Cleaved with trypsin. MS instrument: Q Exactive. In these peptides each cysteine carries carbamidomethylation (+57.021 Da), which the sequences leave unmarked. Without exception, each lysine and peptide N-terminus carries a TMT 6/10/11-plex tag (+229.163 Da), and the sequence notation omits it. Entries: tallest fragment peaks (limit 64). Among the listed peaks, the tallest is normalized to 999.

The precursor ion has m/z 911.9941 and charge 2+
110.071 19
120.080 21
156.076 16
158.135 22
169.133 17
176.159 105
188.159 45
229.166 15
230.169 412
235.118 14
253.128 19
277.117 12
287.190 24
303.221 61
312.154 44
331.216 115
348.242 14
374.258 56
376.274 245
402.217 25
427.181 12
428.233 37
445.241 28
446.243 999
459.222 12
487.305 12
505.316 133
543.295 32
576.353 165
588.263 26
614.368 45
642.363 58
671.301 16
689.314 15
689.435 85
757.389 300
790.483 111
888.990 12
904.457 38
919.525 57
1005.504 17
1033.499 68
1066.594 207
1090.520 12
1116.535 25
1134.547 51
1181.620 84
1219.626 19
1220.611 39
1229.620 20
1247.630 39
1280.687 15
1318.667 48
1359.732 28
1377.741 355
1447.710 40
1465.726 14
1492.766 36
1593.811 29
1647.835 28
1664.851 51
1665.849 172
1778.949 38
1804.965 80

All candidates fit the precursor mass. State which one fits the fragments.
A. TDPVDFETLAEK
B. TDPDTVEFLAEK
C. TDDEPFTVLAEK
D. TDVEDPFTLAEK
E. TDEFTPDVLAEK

TDPVDFETLAEK, candidate A. b and y ions with a match: 22 for A, 14 for B, 12 for C, 14 for D and 12 for E.

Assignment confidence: confident
What each peak is:
mz,ion
120.080,imm. F
230.169,tag ion
277.117,FE internal
303.221,a1
312.154,DPV internal
331.216,b1
376.274,y1
427.181,DPVD internal
428.233,b2-H2O
446.243,b2
459.222,PVDF internal
487.305,y2-H2O
505.316,y2
543.295,b3
576.353,y3
588.263,PVDFE internal
614.368,a4
642.363,b4
689.314,PVDFET internal
689.435,y4
757.389,b5
790.483,y5
904.457,b6
919.525,y6
1005.504,a7
1033.499,b7
1066.594,y7
1116.535,b8-H2O
1134.547,b8
1181.620,y8
1229.620,b9-H2O
1247.630,b9
1280.687,y9
1318.667,b10
1359.732,y10-H2O
1377.741,y10
1447.710,b11
1492.766,y11